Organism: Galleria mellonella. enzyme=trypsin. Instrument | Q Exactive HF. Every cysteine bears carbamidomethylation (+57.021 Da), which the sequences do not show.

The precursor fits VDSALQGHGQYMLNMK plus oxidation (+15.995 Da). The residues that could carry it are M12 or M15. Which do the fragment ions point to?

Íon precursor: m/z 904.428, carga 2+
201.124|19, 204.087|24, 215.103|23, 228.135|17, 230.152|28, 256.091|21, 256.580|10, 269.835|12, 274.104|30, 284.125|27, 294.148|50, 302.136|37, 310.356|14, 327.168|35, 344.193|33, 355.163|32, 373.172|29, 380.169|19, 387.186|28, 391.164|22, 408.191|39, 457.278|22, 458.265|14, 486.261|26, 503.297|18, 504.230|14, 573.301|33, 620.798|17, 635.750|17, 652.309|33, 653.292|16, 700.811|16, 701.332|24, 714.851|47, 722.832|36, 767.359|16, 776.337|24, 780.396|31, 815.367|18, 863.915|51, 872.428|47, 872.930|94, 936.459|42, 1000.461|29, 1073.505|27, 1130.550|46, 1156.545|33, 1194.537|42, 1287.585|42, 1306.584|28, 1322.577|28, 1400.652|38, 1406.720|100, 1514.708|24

The site that agrees with y2 at 294.148, y3 at 408.191 and b12 at 1287.585 is M15 and not M12. M15 is the site: VDSALQGHGQYMLNM(+15.99)K.

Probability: 99%
Peak labels:
215.103  b2
230.152  y2-CH4SO
256.091  DSA-H2O internal
274.104  DSA internal
284.125  b3-H2O
294.148  y2
302.136  b3
344.193  y3-CH4SO
355.163  b4-H2O
373.172  b4
380.169  QGHG internal
387.186  DSAL internal
391.164  y3-NH3
408.191  y3
457.278  y4-CH4SO
458.265  a5
486.261  b5
652.309  y5
653.292  y11-NH3++
815.367  y6
872.428  prec-CH4SO++
872.930  prec-CH4SO++ isotope
936.459  y8-CH4SO
1000.461  y8
1156.545  b11
1194.537  y10
1287.585  b12
1322.577  y11
1400.652  b13
1514.708  b14